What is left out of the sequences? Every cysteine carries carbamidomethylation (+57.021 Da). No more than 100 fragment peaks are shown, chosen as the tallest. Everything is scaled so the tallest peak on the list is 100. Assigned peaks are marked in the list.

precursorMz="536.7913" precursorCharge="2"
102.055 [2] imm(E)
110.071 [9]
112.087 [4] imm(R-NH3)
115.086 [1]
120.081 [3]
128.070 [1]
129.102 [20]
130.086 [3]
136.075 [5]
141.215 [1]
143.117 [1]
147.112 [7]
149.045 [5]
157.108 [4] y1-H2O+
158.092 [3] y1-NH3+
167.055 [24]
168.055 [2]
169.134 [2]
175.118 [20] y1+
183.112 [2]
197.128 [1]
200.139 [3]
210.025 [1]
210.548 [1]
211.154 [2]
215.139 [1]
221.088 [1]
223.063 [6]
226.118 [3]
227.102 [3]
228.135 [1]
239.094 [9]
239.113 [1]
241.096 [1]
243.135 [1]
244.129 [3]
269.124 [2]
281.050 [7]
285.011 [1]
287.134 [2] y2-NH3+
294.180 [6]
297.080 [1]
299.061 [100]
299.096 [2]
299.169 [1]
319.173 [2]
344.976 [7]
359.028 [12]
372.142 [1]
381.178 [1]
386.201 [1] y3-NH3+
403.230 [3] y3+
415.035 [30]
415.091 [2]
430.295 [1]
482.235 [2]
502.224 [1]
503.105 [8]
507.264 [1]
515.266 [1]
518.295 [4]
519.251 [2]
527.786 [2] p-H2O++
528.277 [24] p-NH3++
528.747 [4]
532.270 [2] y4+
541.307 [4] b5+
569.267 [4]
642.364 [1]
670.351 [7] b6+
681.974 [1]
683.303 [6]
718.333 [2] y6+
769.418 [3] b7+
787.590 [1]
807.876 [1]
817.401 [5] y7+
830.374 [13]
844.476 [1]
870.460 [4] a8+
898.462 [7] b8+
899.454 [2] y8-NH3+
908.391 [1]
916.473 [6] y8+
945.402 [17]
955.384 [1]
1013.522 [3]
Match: RVVGEEVER 99%
Modifications: none
Precursor mass error: +0.7 ppm
Explained intensity: 22%
Bonds covered: 7 of 8
Neutral mass: 1071.568 Da
Residues the ladder does not order: G4-E5
Probable second peptide in the scan: KDFNSYGSR/2 at m/z 537.25, with b2+ (244.129); y3+ (319.173); y4+ (482.235); y5+ (569.267); y7+ (830.374); y8+ (945.402)

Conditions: This one is from Marchantia polymorpha. Recorded for this sample: run type: fraction series; material: thallus with rhizoids; pooled conditions: Tak-1, Tak-2, Mpfer-1, Mpmri-1; extract: strong cation exchange fractionation; fraction: SCX fraction 8. Proteolysis was carried out with trypsin. These are HCD spectra acquired on Q Exactive Plus.